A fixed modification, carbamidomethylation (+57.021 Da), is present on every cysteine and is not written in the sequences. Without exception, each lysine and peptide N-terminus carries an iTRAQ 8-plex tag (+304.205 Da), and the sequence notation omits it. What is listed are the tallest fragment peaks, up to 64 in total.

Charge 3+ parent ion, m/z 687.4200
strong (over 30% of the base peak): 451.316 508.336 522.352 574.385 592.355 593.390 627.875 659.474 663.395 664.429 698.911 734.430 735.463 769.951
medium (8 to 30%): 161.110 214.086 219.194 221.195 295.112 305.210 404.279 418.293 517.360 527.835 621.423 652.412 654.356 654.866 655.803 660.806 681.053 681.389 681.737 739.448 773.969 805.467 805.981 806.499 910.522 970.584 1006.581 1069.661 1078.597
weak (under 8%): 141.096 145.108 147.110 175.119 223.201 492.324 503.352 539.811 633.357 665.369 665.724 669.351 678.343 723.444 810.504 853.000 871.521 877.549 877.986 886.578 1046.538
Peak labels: 305.210 = tag ion, 451.316 = y1, 522.352 = y2, 527.835 = b7++, 592.355 = b8++, 593.390 = y3, 627.875 = b9++, 663.395 = b10++, 664.429 = y4, 681.737 = prec-NH3+++, 698.911 = b11++, 734.430 = b12++, 735.463 = y5, 769.951 = b13++, 805.467 = b14++, 806.499 = y6, 886.578 = b5, 1006.581 = y8
Peptide: RVLVNPAEAAAAAAK
Confidence: 99%
Competing matches: -
Mods: only the fixed ones
Precursor mass error: +0.9 ppm
Matched intensity: 57%
Bonds covered: 9 of 14
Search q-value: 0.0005
Species: Phaeodactylum tricornutum
Residues the ladder does not order: R1-N5, P6-A7

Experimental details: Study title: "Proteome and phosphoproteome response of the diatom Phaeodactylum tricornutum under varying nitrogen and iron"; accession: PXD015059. The sample originates from Phaeodactylum tricornutum. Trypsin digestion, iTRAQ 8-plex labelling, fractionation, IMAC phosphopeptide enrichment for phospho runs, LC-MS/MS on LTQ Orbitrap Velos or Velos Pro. Sample details: material: cells. Proteolytic enzyme: trypsin. Run on LTQ Orbitrap Velos.